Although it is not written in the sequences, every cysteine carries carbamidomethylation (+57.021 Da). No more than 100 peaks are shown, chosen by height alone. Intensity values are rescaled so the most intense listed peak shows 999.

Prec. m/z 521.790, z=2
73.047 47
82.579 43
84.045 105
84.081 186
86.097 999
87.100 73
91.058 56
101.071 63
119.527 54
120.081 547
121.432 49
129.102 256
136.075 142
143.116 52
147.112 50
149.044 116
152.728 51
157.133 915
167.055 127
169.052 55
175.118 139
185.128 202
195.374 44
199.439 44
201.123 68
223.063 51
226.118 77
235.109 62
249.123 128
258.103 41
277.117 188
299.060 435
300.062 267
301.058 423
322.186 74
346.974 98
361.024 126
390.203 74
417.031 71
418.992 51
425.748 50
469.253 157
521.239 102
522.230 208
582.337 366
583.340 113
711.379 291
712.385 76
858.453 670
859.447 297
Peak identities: 175.118 -> y1 +R, 322.186 -> y2 +F, 469.253 -> y3 +F, 582.337 -> y4 +L, 711.379 -> y5 +E, 858.453 -> y6 +F, 185.128 -> b2 +AI, 157.133 -> a2, 249.123 -> FE-CO internal, 277.117 -> FE internal, 390.203 -> IFE internal, 84.045 -> imm. E-H2O, 86.097 -> imm. L/I, 120.081 -> imm. F, 87.100 -> imm. L/I isotope, 583.340 -> y4 isotope, 712.385 -> y5 isotope
Leading candidate: AIFELFFR
Confidence in the match: 99%
Modifications: none
Monoisotopic mass: 1041.5648 Da
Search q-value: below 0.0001
Taxon: Bacillus atrophaeus

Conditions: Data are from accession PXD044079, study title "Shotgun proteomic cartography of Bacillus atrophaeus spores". Sample source (organism): Bacillus atrophaeus ATCC 9372. The sample: strain: ATCC 9372; material: spores; extract: SDS-PAGE single band, trypsin digest. Digestion was done with trypsin. Data acquired on Q Exactive HF.